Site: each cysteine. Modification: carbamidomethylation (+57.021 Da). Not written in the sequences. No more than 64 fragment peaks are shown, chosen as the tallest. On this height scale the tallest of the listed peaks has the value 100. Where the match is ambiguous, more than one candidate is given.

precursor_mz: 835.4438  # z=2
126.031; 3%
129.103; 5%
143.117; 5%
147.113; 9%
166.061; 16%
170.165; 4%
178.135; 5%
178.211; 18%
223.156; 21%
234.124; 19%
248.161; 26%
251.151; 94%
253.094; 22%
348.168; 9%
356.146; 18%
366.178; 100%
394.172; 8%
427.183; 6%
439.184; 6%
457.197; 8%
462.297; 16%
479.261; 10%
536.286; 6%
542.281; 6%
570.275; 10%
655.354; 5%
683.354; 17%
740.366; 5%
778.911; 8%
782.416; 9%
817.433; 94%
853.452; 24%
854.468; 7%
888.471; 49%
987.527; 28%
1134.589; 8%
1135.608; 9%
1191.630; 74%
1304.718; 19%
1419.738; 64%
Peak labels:
y(1): 147.113
y(2): 248.161
y(4): 462.297
y(7): 817.433
y(8): 888.471
y(9): 987.527
y(11): 1191.630
y(12): 1304.718
y(13): 1419.738
y(14) 2+: 778.911
b(2): 251.151
b(3): 366.178
b(4): 479.261
b(5): 536.286
b(6): 683.354
b(7): 782.416
b(8): 853.452
y(1)-H2O: 129.103
b(3)-H2O: 348.168
a(2): 223.156
a(6): 655.354
internal-HD: 253.094
internal-PEE: 356.146
internal-APEE: 427.183
internal-PEET: 457.197
internal-PEETI: 570.275
Possible sequences:
- LHDIGFVAPEETITK - confident
Formula: C76H120N18O24
Theoretical neutral mass: 1668.8723 Da
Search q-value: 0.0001
Protein match: Nesprin-1-like isoform X1 (LOC113497210, A0A7E5VVT2)
Position in protein: 11203-11217
Taxon: Trichoplusia ni
Precursor neutral mass: 1668.873 Da

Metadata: Species listed for the study: Spodoptera frugiperda and Trichoplusia ni. Experimental condition: strain: High Five; material: cells; extract: tryptic peptides, high pH reversed-phase prefractionated; method: MaxQuant Andromeda peak list, HCD FTMS. Peptides were generated by digestion with trypsin. Peaks come from MaxQuant's processed lists, in which most multiply charged fragments are given as 1+.